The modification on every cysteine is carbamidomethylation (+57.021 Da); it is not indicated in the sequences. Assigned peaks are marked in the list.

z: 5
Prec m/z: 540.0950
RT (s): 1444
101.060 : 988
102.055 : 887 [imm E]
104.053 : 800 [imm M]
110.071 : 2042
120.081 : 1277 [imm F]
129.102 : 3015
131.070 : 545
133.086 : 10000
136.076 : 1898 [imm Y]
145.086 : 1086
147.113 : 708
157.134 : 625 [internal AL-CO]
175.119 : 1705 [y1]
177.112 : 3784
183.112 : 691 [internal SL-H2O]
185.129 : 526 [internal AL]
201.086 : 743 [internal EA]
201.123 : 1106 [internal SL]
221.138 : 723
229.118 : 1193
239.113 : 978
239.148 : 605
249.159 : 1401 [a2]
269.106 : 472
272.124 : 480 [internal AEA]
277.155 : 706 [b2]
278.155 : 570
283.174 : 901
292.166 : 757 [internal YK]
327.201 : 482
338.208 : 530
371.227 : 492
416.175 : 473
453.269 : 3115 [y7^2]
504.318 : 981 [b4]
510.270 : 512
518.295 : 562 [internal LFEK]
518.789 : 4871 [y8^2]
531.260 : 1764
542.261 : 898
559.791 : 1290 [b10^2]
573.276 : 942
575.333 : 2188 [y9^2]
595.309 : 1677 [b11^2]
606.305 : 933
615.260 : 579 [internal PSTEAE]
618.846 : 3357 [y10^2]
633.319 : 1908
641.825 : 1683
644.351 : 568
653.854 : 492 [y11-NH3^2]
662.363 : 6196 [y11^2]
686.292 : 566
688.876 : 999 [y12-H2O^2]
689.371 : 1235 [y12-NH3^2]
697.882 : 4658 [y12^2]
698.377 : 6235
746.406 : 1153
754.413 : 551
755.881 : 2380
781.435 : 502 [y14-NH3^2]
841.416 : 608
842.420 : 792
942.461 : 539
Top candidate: IYKVPSTEAEALASSLMGLFEKRR
Estimated confidence: 90%
Modifications: none
Elemental formula: C120H198N32O36S
Monoisotopic mass: 2695.4367 Da
Precursor mass error: +0.7 ppm
Cleavages seen: 11 of 23
Source protein: Rab GDP dissociation inhibitor beta (GDI2, P50395)
Location: 116-139
Neutral mass: 2695.439 Da
Stretches of unproven order: I1-Y2, K3-V4, P5-E10, G18-R23

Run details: The sample was sourced from Homo sapiens. Digestion of the proteins employed trypsin. Fragmentation: HCD.